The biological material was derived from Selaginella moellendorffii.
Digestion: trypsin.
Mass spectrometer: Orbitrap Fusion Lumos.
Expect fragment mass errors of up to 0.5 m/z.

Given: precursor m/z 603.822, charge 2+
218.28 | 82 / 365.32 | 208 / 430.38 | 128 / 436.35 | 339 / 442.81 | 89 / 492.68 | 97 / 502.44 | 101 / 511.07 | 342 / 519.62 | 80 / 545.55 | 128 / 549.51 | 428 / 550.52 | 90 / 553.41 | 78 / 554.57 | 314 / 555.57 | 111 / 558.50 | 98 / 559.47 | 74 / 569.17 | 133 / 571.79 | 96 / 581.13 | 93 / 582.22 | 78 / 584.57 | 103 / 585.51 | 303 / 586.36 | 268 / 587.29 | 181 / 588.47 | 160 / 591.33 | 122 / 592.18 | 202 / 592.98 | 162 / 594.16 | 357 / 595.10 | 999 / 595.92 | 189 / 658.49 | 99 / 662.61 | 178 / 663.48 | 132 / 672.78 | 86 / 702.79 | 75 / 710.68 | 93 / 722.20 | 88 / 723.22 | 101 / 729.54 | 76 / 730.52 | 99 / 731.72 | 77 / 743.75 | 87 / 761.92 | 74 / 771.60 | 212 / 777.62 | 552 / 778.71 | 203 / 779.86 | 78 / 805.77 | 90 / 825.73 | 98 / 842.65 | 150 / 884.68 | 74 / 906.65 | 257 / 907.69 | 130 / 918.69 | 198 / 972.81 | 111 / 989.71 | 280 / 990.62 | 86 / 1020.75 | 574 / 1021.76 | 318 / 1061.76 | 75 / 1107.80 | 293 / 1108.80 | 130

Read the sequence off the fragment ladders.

The precursor is at m/z 603.822, its charge is 2+, and its neutral mass is 1205.629 Da.

Reading from the C-terminal end, the y series starts at water plus a proton (19.018):
y2 218.28: +199.26 = perhaps A + K/Q (order unknown)
y3 365.32: +147.04 = F
y4 436.35: +71.03 = A
y5 549.51: +113.16 = L/I
y6 662.61: +113.10 = L/I
y7 777.62: +115.01 = D
y8 906.65: +129.03 = E
y9 1020.75: +114.10 = N
y10 1107.80: +87.05 = S
From the last y ion up to MH+: 98.84 = V

b ions read from the N-terminal end; the starting point is a proton (1.007):
b 430.38: +429.37 = unidentified residues
b 658.49: +228.11 = perhaps D + L/I, or E + V, or M + P, or N + N (order unknown)
b 771.60: +113.11 = L/I
b 842.65: +71.05 = A
b 989.71: +147.06 = F
Beyond the last b ion, up to the whole peptide (MH+, less water): 198.92 = perhaps A + K/Q (order unknown)

What the steps support is VSNEDLLAF{199.26}; they leave the rest open. Each L may be isoleucine.

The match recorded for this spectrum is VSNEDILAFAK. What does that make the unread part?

AK weighs 199.132, for the gap of 199.26.
The whole peptide comes to 1205.629 Da, against 1205.629 measured.

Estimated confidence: 99%
Annotation: 218.28 y2 | 365.32 y3 | 436.35 y4 | 549.51 y5 | 662.61 y6 | 777.62 y7 | 906.65 y8 | 1020.75 y9 | 511.07 y9²⁺ | 1107.80 y10 | 554.57 y10²⁺ | 430.38 b4 | 658.49 b6 | 771.60 b7 | 842.65 b8 | 989.71 b9 | 595.10 precursor-H2O²⁺ | 550.52 y5 iso1 | 778.71 y7 iso1 | 907.69 y8 iso1 | 990.62 b9 iso1 | 1021.76 y9 iso1 | 1108.80 y10 iso1